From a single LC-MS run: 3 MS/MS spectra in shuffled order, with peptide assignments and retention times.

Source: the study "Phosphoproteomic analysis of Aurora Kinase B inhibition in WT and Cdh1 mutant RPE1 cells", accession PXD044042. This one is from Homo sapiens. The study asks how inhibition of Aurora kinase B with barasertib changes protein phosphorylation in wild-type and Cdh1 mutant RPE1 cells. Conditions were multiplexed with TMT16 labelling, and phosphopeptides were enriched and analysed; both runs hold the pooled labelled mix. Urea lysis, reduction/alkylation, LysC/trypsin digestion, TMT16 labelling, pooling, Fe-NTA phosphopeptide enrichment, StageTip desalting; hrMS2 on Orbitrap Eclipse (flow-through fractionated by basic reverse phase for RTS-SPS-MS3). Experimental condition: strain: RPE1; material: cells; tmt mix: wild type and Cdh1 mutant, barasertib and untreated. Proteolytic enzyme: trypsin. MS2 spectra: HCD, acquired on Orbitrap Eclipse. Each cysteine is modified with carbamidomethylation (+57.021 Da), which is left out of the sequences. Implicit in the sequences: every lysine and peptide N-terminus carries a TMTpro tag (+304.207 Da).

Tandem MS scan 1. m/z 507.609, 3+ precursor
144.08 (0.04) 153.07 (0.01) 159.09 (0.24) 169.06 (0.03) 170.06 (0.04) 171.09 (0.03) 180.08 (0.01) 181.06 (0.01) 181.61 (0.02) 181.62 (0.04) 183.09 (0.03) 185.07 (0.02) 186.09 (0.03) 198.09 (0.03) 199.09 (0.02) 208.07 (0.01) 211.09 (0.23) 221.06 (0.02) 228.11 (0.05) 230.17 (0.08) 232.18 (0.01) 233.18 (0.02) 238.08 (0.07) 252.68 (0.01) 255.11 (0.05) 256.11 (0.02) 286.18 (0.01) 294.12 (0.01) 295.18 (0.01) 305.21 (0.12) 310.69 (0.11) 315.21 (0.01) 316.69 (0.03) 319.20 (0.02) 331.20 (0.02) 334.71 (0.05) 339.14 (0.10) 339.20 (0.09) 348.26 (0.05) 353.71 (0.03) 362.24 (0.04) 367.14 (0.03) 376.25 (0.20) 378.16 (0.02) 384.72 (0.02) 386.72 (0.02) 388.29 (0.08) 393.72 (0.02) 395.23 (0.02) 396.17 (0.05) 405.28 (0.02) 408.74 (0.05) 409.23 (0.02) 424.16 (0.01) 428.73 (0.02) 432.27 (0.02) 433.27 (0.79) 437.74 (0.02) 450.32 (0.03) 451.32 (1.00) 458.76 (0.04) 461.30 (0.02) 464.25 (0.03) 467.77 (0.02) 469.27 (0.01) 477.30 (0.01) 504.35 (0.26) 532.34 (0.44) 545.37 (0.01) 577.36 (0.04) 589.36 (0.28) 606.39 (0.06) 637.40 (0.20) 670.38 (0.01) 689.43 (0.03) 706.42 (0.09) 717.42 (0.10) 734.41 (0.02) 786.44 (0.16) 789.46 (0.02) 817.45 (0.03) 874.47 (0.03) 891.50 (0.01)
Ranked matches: {"AGVGQS[Phospho]WK": 0.99}
Peak labels: 159.09 is imm(W); 186.09 is internal GQ; 305.21 is cleaved tag; 310.69 is y2-NH3 2+; 319.20 is y2 2+; 348.26 is a1; 353.71 is y3-H3PO4 2+; 376.25 is b1; 405.28 is a2; 433.27 is b2; 451.32 is y1; 504.35 is a3; 532.34 is b3; 589.36 is b4; 637.40 is y2; 689.43 is a5; 706.42 is y3-H3PO4; 717.42 is b5; 786.44 is b6-H3PO4; 891.50 is y5-H3PO4
Elution time: 35.3 minutes

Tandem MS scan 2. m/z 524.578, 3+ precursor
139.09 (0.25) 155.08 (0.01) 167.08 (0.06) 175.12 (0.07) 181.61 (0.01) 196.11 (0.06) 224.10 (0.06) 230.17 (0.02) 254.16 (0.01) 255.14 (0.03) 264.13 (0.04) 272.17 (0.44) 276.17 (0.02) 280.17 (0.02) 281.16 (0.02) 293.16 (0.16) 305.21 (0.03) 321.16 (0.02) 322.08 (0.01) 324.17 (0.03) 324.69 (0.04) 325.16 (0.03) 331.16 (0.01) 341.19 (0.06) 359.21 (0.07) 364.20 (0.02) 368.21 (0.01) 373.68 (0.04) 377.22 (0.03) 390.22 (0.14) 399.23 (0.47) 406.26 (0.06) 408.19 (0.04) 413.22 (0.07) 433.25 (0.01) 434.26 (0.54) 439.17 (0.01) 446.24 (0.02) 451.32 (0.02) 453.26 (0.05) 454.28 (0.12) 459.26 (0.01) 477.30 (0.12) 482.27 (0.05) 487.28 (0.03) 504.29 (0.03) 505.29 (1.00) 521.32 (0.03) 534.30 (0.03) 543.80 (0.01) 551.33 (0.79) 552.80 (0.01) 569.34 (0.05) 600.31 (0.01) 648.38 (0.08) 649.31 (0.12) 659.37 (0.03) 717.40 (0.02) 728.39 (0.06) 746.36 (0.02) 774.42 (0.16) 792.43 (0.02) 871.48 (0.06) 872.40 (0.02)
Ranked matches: {"EAPGS[Phospho]PPLS[Phospho]PR": 0.99}
Peak labels: 155.08 is internal PG; 175.12 is y1; 254.16 is y2-H2O; 255.14 is y2-NH3; 272.17 is y2; 276.17 is y5-H3PO4 2+; 305.21 is cleaved tag; 322.08 is internal PGS[Phospho]; 324.69 is y6-H3PO4 2+; 325.16 is y5 2+; 341.19 is y3-H3PO4; 373.68 is y6 2+; 406.26 is a1; 408.19 is y7-H3PO4 2+; 434.26 is b1; 439.17 is y3; 454.28 is y4-H3PO4; 477.30 is a2; 487.28 is b2-H2O; 505.29 is b2; 551.33 is y5-H3PO4; 648.38 is y6-H3PO4; 649.31 is y5; 659.37 is b4; 728.39 is b5-H3PO4; 746.36 is y6; 872.40 is y8-H3PO4
Elution time: 25.1 minutes

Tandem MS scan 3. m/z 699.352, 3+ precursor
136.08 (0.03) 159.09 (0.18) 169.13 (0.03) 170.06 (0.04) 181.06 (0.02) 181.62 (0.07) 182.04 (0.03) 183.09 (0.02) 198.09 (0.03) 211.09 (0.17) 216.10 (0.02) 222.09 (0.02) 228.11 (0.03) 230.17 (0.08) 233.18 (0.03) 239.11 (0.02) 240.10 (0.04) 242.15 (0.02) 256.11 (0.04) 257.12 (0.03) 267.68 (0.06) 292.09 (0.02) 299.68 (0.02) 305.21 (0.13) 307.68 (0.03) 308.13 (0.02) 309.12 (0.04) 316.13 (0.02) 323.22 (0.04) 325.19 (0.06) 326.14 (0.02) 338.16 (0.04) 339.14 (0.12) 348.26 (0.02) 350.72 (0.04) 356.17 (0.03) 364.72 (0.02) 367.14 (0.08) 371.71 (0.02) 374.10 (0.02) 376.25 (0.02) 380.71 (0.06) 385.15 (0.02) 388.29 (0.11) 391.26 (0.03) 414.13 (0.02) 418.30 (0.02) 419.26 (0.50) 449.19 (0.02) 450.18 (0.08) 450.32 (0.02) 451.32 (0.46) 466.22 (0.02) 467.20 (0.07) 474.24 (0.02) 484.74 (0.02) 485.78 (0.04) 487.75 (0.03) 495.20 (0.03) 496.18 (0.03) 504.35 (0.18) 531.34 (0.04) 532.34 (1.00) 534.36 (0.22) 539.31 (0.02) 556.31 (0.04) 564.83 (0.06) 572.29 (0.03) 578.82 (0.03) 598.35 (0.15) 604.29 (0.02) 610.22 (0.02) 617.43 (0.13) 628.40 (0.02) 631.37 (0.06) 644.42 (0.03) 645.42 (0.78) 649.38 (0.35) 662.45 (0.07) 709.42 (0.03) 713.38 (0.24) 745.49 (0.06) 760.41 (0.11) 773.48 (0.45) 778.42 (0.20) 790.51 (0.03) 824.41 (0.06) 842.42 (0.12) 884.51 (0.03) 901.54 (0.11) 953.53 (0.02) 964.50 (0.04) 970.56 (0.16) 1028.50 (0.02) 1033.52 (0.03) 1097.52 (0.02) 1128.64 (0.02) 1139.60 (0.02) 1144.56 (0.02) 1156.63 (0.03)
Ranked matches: {"NLLQQS[Phospho]WEDM[Oxidation]K": 0.99}
Peak labels: 159.09 is imm(W); 242.15 is internal LQ; 257.12 is internal QQ; 267.68 is y2-CH4SO 2+; 299.68 is y2 2+; 305.21 is cleaved tag; 316.13 is internal WE; 391.26 is a1; 419.26 is b1; 451.32 is y1; 504.35 is a2; 532.34 is b2; 534.36 is y2-CH4SO; 598.35 is y2; 617.43 is a3; 628.40 is b3-NH3; 645.42 is b3; 649.38 is y3-CH4SO; 713.38 is y3; 745.49 is a4; 773.48 is b4; 778.42 is y4-CH4SO; 824.41 is y4-H2O; 842.42 is y4; 884.51 is b5-NH3; 901.54 is b5; 964.50 is y5-CH4SO; 970.56 is b6-H3PO4; 1028.50 is y5; 1097.52 is y6-H3PO4
Elution time: 65.2 minutes